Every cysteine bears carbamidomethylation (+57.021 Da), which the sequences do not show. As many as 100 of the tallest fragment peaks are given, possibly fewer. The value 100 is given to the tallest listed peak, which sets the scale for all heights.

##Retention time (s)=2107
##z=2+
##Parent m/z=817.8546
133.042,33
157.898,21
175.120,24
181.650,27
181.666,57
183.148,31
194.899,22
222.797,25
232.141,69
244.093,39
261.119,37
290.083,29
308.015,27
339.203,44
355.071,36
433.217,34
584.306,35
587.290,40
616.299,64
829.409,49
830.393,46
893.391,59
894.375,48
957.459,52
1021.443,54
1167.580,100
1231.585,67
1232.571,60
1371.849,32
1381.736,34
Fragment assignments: [(175.120, "y1 +R"), (232.141, "y2 +G"), (433.217, "y4 +SN"), (893.391, "y8"), (1021.443, "y9 +Q"), (1231.585, "y11 +PL"), (616.299, "y11^2"), (244.093, "b3 +GGE"), (587.290, "y6-64"), (339.203, "internal PLQ"), (133.042, "imm(C(cam))")]
Ranked matches:
1) GGECPLQNQAM[Oxidation]SNGR (prob. 99%)
PTMs: oxidation on M11
Molecular formula: C62H103N23O25S2
Calculated monoisotopic mass: 1633.6937 Da
Explained intensity: 41%
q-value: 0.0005
Taxon: Mycobacterium tuberculosis

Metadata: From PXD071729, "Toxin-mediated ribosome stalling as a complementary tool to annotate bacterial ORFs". The sample was taken from Mycobacterium tuberculosis H37Rv. Enzymatic digestion was performed using trypsin. Instrument used: Orbitrap Eclipse.